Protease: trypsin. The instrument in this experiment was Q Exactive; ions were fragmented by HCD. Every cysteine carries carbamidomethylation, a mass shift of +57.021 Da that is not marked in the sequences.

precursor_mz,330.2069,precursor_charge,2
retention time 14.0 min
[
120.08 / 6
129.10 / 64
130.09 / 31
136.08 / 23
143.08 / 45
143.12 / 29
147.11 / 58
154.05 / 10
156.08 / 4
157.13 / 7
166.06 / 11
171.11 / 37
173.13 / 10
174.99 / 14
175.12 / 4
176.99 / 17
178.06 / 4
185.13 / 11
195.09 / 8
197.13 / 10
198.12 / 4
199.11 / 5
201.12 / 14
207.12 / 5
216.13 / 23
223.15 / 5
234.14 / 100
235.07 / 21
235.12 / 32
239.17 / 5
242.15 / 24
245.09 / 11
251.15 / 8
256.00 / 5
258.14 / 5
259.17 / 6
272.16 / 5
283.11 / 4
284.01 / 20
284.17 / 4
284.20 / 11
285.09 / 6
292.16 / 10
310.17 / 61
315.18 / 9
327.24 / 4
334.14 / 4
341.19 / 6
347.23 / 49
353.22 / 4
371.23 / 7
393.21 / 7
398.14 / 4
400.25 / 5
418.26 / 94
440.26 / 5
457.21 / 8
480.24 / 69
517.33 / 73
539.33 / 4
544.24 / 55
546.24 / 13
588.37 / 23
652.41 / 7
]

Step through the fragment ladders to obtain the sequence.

Precursor record: m/z 330.2069 | charge 2+ | neutral mass 658.399 Da.

From a start of water plus a proton (19.018), the y ions read from the C-terminal end:
y1 147.11: +128.09 = K
y2 234.14: +87.03 = S
y3 347.23: +113.09 = L/I
y4 418.26: +71.03 = A
y5 517.33: +99.07 = V
y6 588.37: +71.04 = A
From the last y ion to the intact peptide (MH+): 71.04 = A

b ions: N-terminus first, starting mass one proton (1.007):
b2 143.08: +142.07 = possibly A + A
b3 242.15: +99.07 = V

The peptide assignment is AAVALSK, for which the calculated mass is 658.401 Da. Telling L from I takes more than these masses.

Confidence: 99%
Labelled peaks:
y1-H2O+	129.10
y1-NH3+	130.09
b2+	143.08
AV-CO internal	143.12
y1+	147.11
AL-CO internal	157.13
AV internal	171.11
AL internal	185.13
y4-NH3++	201.12
y2-H2O+	216.13
y2+	234.14
b3+	242.15
y5++	259.17
ALS internal	272.16
VAL internal	284.20
y3+	347.23
VALS internal	371.23
y4-H2O+	400.25
y4+	418.26
y5+	517.33
y6+	588.37